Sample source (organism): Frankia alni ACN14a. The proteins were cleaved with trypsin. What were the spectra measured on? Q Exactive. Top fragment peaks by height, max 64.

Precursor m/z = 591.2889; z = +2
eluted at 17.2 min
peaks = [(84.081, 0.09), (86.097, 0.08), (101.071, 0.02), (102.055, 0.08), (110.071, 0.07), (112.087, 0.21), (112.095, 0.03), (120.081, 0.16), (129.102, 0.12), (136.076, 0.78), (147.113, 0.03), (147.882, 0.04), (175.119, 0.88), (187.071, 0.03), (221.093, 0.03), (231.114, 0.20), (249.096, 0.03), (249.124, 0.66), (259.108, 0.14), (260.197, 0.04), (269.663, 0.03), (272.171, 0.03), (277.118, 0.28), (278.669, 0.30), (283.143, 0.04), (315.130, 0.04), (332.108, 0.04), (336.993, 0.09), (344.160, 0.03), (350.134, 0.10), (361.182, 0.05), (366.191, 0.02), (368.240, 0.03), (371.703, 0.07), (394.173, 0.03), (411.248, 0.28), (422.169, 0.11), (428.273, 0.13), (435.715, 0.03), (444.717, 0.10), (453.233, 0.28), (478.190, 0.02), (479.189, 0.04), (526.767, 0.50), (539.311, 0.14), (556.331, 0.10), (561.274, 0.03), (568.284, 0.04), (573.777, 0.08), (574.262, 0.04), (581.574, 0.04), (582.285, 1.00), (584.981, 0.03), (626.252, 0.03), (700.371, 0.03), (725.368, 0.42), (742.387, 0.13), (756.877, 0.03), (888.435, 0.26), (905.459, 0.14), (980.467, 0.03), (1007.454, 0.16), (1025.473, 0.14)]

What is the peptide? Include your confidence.
#1 EFYGEQPRR 0.99

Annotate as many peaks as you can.
101.07,imm Q
102.06,a1
112.09,imm R-NH3
120.08,imm F
136.08,imm Y
175.12,y1
187.07,internal GE
221.09,internal YG
249.12,a2
259.11,b2-H2O
277.12,b2
278.67,y4(2+)
315.13,internal GEQ
350.13,internal YGE
371.70,y6(2+)
411.25,y3-NH3
422.17,b3-H2O
428.27,y3
444.72,y7-NH3(2+)
453.23,y7(2+)
478.19,internal YGEQ
479.19,b4-H2O
526.77,y8(2+)
556.33,y4
582.29,p-H2O(2+)
626.25,b5
725.37,y6-NH3
888.44,y7-NH3
905.46,y7
1007.45,b8

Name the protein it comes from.
Uncharacterized protein (FRAAL6094, Q0RCV6), residues 5 to 13.

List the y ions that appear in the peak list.
y1, y3, y4, y6, y7 and y8.

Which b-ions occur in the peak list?
b2, b5 and b8.

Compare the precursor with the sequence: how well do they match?
The theoretical m/z is 591.2885, which gives an error of +0.6 ppm.